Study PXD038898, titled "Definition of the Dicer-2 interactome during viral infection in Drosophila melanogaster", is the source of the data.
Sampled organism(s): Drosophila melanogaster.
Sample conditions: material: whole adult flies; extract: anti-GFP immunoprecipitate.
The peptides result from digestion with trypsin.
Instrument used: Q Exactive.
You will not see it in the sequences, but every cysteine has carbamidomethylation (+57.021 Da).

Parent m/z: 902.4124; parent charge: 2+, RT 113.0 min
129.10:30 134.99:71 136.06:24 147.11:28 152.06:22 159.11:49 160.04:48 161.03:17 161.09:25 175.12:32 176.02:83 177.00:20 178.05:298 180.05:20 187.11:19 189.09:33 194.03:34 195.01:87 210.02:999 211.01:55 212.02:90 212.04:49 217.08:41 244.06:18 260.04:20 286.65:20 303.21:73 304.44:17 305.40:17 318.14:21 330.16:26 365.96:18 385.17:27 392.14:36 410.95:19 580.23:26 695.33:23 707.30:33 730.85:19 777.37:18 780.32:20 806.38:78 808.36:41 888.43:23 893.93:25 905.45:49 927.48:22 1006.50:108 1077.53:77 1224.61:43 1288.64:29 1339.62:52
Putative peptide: TSFEDFATVVCEDKR [0.99]
Modified residues: only the fixed ones
Precursor error: -2.4 ppm
Intensity explained: 24%
Bond coverage: 10 of 14
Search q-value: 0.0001
Source protein: LD24714p (Prp40, Q9VQK5)
Residues: 530-544
Observed mass: 1802.810 Da
Fragment assignments: 1006.50 (y8), 806.38 (y6), 1077.53 (y9), 303.21 (y2), 1339.62 (y11), 905.45 (y7), 1224.61 (y10), 808.36 (y13 2+), 392.14 (internal FED), 189.09 (b2), 707.30 (y5), 175.12 (y1), 580.23 (b5), 161.09 (a2), 888.43 (y7-NH3), 318.14 (b3-H2O), 780.32 (b7-H2O)